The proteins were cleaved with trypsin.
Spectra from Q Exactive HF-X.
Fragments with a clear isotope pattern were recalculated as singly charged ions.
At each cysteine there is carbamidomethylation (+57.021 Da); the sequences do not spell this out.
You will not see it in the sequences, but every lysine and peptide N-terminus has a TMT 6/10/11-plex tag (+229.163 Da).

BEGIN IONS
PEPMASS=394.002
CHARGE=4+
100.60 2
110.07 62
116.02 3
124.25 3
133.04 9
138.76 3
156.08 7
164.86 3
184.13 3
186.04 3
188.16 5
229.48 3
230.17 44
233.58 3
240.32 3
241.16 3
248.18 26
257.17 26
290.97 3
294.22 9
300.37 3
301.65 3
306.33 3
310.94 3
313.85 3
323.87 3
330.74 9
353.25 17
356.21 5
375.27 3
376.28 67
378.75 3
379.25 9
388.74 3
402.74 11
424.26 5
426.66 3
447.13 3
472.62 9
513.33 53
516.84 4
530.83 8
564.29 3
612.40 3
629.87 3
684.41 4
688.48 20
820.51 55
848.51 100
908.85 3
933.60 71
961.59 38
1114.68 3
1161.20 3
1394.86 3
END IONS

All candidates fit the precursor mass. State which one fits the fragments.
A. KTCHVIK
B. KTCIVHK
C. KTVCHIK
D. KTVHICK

Which one? B, KTCIVHK. Matches (b and y ions) = 4 for A, 9 for B, 3 for C and 3 for D.

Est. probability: 0.99
Identified fragments: y1 376.28, y2 513.33, y2++ 257.17, y3 612.40, b1++ 294.22, b2 688.48, b3 848.51, b4 961.59, b5++ 530.83, a3 820.51, a4 933.60, Imm-H 110.07, Imm-C(cam) 133.04, tag ion 230.17